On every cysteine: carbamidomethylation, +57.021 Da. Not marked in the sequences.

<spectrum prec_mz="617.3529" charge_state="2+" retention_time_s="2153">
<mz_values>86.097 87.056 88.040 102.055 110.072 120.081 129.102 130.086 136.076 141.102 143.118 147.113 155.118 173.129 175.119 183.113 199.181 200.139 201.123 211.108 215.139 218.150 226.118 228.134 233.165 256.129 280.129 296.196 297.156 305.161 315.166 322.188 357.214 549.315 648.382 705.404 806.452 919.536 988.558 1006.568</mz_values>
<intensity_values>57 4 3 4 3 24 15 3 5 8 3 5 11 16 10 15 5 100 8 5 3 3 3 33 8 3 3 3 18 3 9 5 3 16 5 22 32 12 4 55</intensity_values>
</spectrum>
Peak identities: 200.139 [a2] | 86.097 [L/I immonium] | 1006.568 [y10] | 228.134 [b2] | 806.452 [y8] | 120.081 [F immonium] | 705.404 [y7] | 297.156 [b3-H2O] | 549.315 [y5] | 173.129 [internal IS-CO] | 183.113 [internal IS-H2O] | 919.536 [y9] | 175.119 [y1] | 315.166 [b3] | 201.123 [internal IS] | 211.108 [b2-NH3] | 648.382 [y6] | 322.188 [y2] | 87.056 [a1] | 988.558 [y10-H2O] | 305.161 [y2-NH3] | 215.139 [internal LT]
Candidates:
- NISLTGVGAVFR | firm
Calculated mass: 1232.6877 Da
Matched intensity: 84%
Backbone bonds with an ion: 8 of 11
Protein: Type IV pilus assembly PilZ (Cthe_0888, A3DDU3)
Position in protein: 146-157
Species: Acetivibrio thermocellus
Stretches of unproven order: N1-I2, G8-V10

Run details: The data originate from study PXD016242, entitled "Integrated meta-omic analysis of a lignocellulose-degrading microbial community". Recorded for this sample: organism: SEM1b microbial consortium (Ruminiclostridium thermocellum, Coprothermobacter proteolyticus, Methanothermobacter thermautotrophicus and others); material: cells from culture; medium: spruce cellulose medium; time: 13 h. enzyme=trypsin. Precursors were fragmented using HCD; instrument: Q Exactive.